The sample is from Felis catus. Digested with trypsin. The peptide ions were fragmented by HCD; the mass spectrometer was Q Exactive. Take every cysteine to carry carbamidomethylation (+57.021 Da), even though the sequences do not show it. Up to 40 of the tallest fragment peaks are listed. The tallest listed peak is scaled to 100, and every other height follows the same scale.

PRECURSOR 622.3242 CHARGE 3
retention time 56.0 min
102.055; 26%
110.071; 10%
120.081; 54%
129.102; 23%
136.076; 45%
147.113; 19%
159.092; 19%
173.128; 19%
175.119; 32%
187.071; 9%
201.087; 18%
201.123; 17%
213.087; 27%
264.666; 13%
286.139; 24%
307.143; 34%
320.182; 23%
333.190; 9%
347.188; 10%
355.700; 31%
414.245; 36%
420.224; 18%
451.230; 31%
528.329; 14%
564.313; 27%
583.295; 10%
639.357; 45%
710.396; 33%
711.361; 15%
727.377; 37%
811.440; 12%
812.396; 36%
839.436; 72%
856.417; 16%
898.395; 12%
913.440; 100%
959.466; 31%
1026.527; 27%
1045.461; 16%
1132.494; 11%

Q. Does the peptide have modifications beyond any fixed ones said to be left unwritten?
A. No.

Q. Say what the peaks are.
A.
mz,ion
175.119,y1 +R
451.230,y3 +FE
564.313,y4 +L
727.377,y5 +Y
856.417,y6 +E
913.440,y7 +G
1026.527,y8 +L
414.245,b4
639.357,b6 +PQ
320.182,b6^2+
710.396,b7 +A
355.700,b7^2+
839.436,b8 +E
420.224,b8^2+
347.188,b7-NH3^2+
811.440,a8
173.128,int LS-CO
187.071,int GE
201.087,int AE
201.123,int LS
102.055,E immonium
120.081,F immonium
136.076,Y immonium

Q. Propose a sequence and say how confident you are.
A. RLSGPQAELGEYLFER (0.99)

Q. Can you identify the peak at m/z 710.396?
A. It is b7 at m/z 710.396: the first 7 residues (RLSGPQA), charge 1+.

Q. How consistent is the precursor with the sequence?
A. Compared with the calculated m/z (622.3232), the error amounts to +1.5 ppm.

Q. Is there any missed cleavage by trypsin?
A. The enzyme failed to cut after R1, giving a count of 1.

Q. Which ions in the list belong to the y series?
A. y1, y3, y4, y5, y6, y7 and y8.